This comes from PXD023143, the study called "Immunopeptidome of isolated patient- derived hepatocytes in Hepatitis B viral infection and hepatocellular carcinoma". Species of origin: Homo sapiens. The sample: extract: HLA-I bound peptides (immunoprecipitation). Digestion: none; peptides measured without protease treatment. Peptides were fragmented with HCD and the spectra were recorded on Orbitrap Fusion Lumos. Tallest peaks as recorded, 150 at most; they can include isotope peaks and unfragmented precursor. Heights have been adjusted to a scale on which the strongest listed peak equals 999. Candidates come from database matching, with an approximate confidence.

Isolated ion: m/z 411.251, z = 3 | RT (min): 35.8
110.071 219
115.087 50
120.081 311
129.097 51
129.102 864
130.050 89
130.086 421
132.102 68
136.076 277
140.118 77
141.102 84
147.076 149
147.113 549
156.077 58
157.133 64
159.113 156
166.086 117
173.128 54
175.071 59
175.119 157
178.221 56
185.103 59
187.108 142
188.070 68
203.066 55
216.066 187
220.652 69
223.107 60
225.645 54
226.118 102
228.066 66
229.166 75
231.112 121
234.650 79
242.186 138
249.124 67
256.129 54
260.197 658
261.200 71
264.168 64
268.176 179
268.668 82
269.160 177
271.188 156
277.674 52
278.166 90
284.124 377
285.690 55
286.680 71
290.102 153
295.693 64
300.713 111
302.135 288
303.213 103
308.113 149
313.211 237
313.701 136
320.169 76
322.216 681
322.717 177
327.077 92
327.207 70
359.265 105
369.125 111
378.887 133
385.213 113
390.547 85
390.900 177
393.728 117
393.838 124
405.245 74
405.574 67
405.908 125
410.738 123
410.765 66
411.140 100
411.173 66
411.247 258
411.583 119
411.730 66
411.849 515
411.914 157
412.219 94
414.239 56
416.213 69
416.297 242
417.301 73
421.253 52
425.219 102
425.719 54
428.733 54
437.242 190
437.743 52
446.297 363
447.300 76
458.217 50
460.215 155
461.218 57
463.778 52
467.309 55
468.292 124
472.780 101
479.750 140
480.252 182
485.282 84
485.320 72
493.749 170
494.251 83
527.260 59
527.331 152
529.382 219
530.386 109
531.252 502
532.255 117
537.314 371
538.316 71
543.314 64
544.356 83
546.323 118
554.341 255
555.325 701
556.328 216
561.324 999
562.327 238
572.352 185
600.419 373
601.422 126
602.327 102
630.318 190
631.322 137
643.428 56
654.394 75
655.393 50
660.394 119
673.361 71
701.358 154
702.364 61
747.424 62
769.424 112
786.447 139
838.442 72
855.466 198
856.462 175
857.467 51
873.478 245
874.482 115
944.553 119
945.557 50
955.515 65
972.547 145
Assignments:
147.11  y1
260.20  y2
359.27  y3
446.30  y4
561.32  y5
660.39  y6
747.42  y7
485.32  b4
572.35  b5
286.68  b5^2
786.45  b7
393.73  b7^2
873.48  b8
437.24  b8^2
972.55  b9
543.31  b10^2
129.10  y1-H2O
130.09  y1-NH3
242.19  y2-H2O
268.18  b2-NH3
467.31  b4-H2O
468.29  b4-NH3
234.65  b4-NH3^2
554.34  b5-H2O
555.33  b5-NH3
277.67  b5-H2O^2
278.17  b5-NH3^2
654.39  b6-NH3
327.21  b6-H2O^2
769.42  b7-NH3
385.21  b7-NH3^2
855.47  b8-H2O
428.73  b8-NH3^2
955.52  b9-NH3
544.36  a5
944.55  a9
405.25  prec-H2O^3
405.57  prec-NH3^3
284.12  int. SVD-H2O
302.14  int. SVD
261.20  y2 isotope
437.74  b8^2 isotope
447.30  y4 isotope
556.33  b5-NH3 isotope
562.33  y5 isotope
655.39  b6-NH3 isotope
874.48  b8 isotope
945.56  a9 isotope
Plausible peptides:
* KRLSSVDSVLK: 99%
Modified residues: none | Theoretical neutral mass: 1230.7296 Da | Bonds covered: 7 of 10 | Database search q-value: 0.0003 | Measured neutral mass: 1230.731 Da | Stretches of unproven order: K1-S4